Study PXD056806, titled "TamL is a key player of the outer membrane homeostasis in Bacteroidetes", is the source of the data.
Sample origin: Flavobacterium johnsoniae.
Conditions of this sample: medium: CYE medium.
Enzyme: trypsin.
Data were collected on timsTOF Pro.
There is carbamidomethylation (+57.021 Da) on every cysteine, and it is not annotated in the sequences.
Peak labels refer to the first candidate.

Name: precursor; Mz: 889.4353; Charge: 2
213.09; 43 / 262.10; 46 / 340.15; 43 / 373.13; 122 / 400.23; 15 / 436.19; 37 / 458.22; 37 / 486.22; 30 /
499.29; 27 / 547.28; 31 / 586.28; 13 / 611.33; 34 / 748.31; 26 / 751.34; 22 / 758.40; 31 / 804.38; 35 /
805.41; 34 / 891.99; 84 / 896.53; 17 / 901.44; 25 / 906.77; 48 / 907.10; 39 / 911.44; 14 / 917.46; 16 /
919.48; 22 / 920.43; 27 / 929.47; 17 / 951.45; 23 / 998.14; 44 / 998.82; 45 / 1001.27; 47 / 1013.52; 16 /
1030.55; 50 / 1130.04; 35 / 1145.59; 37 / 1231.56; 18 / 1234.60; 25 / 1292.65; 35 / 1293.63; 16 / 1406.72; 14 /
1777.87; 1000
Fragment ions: b3 = 373.13, y3-H2O = 400.23, a4 = 458.22, b4 = 486.22, y4 = 547.28, b6 = 748.31, y12-H2O++ = 758.40, y6 = 804.38, y7 = 917.46, y8-NH3 = 1013.52, y8 = 1030.55, y9 = 1145.59, b10 = 1231.56, y10 = 1292.65, prec = 1777.87
Best hit: DEQIFDLIQEEKDR [99%]
Formula: C76H120N20O29 | Theoretical neutral mass: 1776.8530 Da | Precursor mass error: +1.7 ppm | Bond coverage: 7 of 13 | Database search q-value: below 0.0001 | Species: Flavobacterium johnsoniae | Observed mass: 1776.856 Da